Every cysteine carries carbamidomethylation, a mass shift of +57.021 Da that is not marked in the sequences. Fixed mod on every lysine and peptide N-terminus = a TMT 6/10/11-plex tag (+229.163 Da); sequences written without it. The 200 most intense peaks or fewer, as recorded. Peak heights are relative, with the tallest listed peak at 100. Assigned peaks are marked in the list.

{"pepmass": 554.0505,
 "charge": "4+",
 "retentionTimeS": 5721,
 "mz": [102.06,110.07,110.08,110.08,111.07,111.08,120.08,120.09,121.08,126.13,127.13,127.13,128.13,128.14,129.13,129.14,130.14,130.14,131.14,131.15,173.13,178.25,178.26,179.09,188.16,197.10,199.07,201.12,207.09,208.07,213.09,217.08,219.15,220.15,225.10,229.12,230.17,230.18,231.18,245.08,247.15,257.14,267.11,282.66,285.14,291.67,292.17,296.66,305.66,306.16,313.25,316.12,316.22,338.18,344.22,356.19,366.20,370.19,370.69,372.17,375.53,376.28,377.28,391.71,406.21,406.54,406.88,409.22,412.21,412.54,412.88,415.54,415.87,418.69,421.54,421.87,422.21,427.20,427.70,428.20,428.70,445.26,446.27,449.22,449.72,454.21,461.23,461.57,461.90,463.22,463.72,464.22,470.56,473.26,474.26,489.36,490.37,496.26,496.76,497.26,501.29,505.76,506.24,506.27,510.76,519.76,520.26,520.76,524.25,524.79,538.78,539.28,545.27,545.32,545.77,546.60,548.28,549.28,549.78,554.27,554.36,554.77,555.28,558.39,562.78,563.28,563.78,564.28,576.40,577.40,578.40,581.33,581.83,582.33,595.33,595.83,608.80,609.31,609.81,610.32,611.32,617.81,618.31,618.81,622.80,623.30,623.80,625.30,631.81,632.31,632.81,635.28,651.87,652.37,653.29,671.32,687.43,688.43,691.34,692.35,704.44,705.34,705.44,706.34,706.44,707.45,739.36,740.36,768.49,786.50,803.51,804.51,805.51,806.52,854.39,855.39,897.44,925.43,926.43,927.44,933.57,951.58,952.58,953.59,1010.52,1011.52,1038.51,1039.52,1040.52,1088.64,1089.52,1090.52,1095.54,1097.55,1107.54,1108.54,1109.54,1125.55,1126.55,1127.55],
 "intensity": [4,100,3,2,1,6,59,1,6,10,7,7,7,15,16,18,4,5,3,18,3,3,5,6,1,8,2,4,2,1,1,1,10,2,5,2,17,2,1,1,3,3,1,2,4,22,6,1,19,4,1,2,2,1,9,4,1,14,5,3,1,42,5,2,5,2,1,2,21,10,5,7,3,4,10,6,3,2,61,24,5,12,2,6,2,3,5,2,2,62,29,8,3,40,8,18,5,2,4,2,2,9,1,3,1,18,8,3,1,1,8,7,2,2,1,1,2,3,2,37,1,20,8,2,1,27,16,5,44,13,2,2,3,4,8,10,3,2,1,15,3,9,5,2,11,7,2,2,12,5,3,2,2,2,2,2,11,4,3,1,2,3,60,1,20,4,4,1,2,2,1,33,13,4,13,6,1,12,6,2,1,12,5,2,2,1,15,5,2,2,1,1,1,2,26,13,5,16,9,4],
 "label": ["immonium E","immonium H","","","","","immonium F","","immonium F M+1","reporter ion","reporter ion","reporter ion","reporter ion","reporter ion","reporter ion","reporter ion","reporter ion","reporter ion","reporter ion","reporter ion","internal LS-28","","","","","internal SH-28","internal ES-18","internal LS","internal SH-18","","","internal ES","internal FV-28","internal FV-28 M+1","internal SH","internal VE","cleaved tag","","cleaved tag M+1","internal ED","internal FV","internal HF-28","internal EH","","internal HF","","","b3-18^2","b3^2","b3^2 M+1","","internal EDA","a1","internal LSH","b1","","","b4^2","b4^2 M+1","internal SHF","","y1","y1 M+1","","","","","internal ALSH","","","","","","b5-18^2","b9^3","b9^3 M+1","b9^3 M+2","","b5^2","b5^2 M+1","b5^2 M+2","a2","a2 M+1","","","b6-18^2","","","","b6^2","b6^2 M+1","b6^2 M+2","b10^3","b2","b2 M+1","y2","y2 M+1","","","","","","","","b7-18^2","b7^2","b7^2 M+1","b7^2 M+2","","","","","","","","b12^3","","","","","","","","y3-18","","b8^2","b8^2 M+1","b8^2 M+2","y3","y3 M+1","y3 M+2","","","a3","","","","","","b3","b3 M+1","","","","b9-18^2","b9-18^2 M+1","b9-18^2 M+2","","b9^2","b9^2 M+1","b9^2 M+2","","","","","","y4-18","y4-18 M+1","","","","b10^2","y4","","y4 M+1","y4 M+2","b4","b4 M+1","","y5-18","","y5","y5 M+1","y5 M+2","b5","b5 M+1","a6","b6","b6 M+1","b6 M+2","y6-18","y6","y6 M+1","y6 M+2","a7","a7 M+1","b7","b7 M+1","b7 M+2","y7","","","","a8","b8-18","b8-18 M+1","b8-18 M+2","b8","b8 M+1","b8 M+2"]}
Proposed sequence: NEHEDALSHFVESLK
Estimated confidence: high
Next best: nothing close
Modified residues: only the fixed ones | Chemical formula: C92[13C]8H155N23[15N]2O31 | Theoretical neutral mass: 2212.1530 Da | Mass error: +9.0 ppm | Intensity explained: 79% | Taxon: Desulfitobacterium hafniense | Neutral mass: 2212.173 Da | Residues the ladder does not order: none

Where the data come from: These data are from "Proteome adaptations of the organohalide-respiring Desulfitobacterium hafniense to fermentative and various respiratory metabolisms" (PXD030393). The sample was obtained from Desulfitobacterium hafniense DCB-2. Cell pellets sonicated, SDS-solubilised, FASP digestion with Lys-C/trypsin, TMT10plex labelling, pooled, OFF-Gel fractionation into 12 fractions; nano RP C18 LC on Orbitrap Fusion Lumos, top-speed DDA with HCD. Conditions of this sample: strain: DCB-2; material: cells; extract: OFF-Gel peptide fraction; fraction: 03. Proteolysis was carried out with trypsin. Acquisition details: instrument Orbitrap Fusion Lumos, fragmentation HCD.